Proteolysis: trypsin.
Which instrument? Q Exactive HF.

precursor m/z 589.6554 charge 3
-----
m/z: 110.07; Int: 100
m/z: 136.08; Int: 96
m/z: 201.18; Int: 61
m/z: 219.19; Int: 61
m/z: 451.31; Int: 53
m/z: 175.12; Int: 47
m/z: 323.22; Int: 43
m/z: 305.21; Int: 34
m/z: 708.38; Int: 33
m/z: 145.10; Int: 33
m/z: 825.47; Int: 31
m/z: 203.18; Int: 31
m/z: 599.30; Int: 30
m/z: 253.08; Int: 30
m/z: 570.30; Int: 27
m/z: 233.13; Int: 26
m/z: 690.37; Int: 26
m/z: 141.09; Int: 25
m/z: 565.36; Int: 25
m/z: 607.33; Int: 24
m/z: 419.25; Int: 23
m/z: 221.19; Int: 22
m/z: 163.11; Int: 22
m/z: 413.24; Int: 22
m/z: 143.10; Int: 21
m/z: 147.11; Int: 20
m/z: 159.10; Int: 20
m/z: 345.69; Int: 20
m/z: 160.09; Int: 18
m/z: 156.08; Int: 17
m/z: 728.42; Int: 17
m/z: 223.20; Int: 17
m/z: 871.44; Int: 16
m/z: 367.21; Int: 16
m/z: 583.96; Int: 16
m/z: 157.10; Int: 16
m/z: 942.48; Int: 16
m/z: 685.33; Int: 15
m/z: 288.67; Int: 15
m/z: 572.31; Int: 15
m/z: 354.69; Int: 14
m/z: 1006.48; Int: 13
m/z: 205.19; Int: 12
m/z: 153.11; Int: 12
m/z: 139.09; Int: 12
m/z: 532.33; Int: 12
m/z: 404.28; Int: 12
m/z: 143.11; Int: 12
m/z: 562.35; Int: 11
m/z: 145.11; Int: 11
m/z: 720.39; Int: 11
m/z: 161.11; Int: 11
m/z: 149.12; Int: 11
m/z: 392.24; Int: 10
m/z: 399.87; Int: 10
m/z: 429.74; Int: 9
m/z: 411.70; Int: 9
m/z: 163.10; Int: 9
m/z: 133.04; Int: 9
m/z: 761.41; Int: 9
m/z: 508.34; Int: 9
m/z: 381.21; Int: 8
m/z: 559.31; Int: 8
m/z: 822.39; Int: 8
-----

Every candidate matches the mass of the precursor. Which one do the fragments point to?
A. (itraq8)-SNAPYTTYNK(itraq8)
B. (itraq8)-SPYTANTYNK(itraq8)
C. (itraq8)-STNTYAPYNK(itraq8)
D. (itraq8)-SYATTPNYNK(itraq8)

C
b and y ions with a match: 4 for A, 4 for B, 10 for C and 4 for D.

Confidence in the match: almost certain
Peaks accounted for: 136.08 = immonium Y, 305.21 = cleaved tag, 392.24 = b1, 413.24 = y4^2+, 451.31 = y1, 565.36 = y2, 607.33 = b3, 690.37 = b4-H2O, 708.38 = b4, 728.42 = y3, 825.47 = y4, 871.44 = b5, 942.48 = b6